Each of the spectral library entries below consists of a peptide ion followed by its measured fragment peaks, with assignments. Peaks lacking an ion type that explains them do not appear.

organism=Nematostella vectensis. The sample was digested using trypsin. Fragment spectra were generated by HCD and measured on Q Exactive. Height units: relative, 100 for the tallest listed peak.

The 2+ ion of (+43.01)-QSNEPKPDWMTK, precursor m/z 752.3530
104.05, 20 "Imm-M"
129.10, 68 "y1-H2O"
130.09, 34 "y1-NH3"
144.08, 25 "a1"
147.11, 44 "y1"
159.09, 43 "Imm-W"
172.07, 63 "b1"
202.08, 7 "internal-SN"
216.10, 14 "internal-NE-CO"
226.16, 58 "internal-PK"
230.15, 20 "y2-H2O"
244.09, 15 "internal-NE"
248.16, 85 "y2"
331.13, 13 "internal-SNE"
355.14, 7 "b3-H2O"
356.12, 22 "b3-NH3"
379.20, 23 "y3"
485.16, 16 "b4-NH3"
501.76, 12 "y8^2"
502.19, 17 "b4"
557.27, 6 "y9-H2O^2"
565.28, 52 "y4"
624.32, 24 "internal-PKPDW"
666.82, 29 "y11^2"
743.84, 53 "parent-NH3^2"
755.35, 31 "internal-PKPDWM"
777.36, 70 "y6"
939.41, 17 "b8"
1002.51, 100 "y8"
1332.63, 22 "y11"
Confidence in the match: 0.85